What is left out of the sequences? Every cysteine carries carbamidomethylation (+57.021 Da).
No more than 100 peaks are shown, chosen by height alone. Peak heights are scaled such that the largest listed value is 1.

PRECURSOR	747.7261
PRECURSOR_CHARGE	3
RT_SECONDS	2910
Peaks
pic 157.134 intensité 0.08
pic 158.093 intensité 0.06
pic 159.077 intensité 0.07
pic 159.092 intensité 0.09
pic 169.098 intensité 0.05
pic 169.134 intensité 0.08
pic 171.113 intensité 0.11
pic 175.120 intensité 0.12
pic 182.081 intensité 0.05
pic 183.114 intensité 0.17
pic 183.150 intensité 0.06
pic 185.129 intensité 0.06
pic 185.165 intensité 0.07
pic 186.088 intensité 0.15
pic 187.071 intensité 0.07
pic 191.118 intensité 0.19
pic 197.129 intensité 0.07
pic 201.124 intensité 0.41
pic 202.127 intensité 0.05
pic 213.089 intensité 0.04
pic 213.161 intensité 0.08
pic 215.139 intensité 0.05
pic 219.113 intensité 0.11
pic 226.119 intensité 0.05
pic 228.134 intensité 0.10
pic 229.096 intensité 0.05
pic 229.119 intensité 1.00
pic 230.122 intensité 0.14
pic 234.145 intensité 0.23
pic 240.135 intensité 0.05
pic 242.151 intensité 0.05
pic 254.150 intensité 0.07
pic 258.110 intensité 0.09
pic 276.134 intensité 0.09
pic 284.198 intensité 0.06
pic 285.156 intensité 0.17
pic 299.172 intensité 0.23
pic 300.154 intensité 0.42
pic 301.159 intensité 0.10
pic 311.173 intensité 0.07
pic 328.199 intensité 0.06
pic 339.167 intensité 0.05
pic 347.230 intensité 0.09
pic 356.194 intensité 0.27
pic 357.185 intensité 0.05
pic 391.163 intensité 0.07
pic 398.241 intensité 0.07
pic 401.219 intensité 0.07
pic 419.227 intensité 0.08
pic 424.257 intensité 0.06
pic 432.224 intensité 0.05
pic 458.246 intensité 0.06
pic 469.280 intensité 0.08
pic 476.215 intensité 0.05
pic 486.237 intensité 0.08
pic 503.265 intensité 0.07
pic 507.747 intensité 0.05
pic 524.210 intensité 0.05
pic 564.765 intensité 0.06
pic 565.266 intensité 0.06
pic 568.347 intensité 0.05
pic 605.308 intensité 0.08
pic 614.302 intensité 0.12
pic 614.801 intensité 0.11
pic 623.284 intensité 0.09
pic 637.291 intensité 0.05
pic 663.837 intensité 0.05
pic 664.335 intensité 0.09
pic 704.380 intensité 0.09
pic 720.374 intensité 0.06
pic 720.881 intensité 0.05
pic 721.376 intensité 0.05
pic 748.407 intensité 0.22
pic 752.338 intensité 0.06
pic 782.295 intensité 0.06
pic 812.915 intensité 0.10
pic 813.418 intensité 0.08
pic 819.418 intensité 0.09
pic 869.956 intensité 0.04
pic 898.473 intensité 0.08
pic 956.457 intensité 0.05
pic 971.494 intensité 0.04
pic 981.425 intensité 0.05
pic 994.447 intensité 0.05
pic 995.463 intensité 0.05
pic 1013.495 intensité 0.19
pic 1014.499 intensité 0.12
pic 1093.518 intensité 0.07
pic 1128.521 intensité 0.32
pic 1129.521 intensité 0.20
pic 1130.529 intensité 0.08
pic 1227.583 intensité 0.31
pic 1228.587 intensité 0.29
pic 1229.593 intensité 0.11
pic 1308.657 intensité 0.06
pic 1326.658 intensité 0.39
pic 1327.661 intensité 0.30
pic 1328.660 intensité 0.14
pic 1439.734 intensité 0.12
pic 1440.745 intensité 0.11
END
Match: LDAFGLNAIVVDGHDVEELSK
Probability correct: 0.99
Runners-up: none
Calculated mass: 2240.1325 Da | Error: +10.7 ppm | Backbone bonds with an ion: 14 of 20 | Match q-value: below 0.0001 | Measured neutral mass: 2240.156 Da
Annotated peaks:
157.134,int AI-CO
158.093,int NA-CO
159.077,int DA-CO
171.113,int GL
185.129,int AI
185.165,int IV-CO
186.088,int NA
187.071,int DA
191.118,int AF-CO
201.124,a2
202.127,a2 iso1
213.161,int IV
219.113,int AF
228.134,int LN
229.119,b2
230.122,b2 iso1
234.145,y2
276.134,int AFG
284.198,int AIV
285.156,int GLN
299.172,int LNA
300.154,b3
301.159,b3 iso1
347.230,y3
356.194,int GLNA
391.163,int DAFG
398.241,int NAIV
432.224,int FGLN
486.237,b5-H2O
564.765,y10(2+)
565.266,y10(2+) iso1
605.308,y5
614.302,y11(2+)
614.801,y11(2+) iso1
663.837,y12(2+)
704.380,y6
720.374,y13(2+)
720.881,y13(2+) iso1
812.915,y15(2+)
813.418,y15(2+) iso1
819.418,y7
898.473,b9-NH3
956.457,y8
971.494,y18(2+)
995.463,y9-H2O
1013.495,y9
1014.499,y9 iso1
1128.521,y10
1129.521,y10 iso1
1130.529,y10 iso2
1227.583,y11
1228.587,y11 iso1
1229.593,y11 iso2
1308.657,y12-H2O
1326.658,y12
1327.661,y12 iso1
1328.660,y12 iso2
1439.734,y13
1440.745,y13 iso1

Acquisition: The proteins had been digested by trypsin. The instrument used was Q Exactive HF.